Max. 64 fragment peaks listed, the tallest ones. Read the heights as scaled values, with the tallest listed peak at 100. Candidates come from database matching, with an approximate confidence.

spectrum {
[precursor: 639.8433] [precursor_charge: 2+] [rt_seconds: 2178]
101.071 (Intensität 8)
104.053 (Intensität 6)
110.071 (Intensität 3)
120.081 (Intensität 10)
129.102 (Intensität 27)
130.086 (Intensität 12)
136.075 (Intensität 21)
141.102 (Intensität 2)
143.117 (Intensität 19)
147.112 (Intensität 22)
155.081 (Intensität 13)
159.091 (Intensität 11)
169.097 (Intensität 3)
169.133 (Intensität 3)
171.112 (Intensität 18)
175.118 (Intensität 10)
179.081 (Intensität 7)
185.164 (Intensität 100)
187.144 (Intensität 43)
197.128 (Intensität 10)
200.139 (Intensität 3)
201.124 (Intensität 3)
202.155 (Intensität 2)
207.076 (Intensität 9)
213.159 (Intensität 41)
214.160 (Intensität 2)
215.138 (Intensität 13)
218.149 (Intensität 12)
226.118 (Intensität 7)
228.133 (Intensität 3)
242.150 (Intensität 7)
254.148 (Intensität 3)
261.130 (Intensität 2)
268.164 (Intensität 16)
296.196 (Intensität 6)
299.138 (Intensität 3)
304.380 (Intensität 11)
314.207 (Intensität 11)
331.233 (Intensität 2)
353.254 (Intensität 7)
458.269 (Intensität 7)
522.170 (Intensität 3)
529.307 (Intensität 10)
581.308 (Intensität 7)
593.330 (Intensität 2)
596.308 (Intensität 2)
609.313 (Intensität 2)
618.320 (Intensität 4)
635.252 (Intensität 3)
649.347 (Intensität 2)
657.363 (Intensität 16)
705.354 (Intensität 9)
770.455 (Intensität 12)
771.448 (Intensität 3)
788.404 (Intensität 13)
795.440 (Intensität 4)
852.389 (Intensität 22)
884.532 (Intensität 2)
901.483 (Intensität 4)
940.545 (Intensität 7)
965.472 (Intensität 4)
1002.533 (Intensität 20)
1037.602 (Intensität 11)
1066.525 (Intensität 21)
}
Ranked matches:
1) VITLM[Oxidation]ENMLAK (98%)
Chemical formula: C55H99N13O17S2
Assignments: [(104.053, "immonium M"), (129.102, "y1-18"), (130.086, "y1-17"), (147.112, "y1"), (185.164, "a2"), (200.139, "y2-18"), (201.124, "y2-17"), (213.159, "b2"), (218.149, "y2"), (296.196, "b3-18"), (314.207, "b3"), (331.233, "y3"), (522.170, "internal-M[Oxidation]ENM"), (705.354, "y6"), (852.389, "y7"), (901.483, "y8-64"), (965.472, "y8"), (1066.525, "y9")]

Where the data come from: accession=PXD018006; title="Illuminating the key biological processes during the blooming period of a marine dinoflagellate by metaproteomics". Sample species: Prorocentrum donghaiense. Sample details: material: cells (field phytoplankton); setting: coastal sea, dinoflagellate bloom area; extract: tryptic peptides, high-pH reversed-phase fraction. Digestion enzyme: trypsin. The measurements used Q Exactive HF as the mass spectrometer and HCD for fragmentation.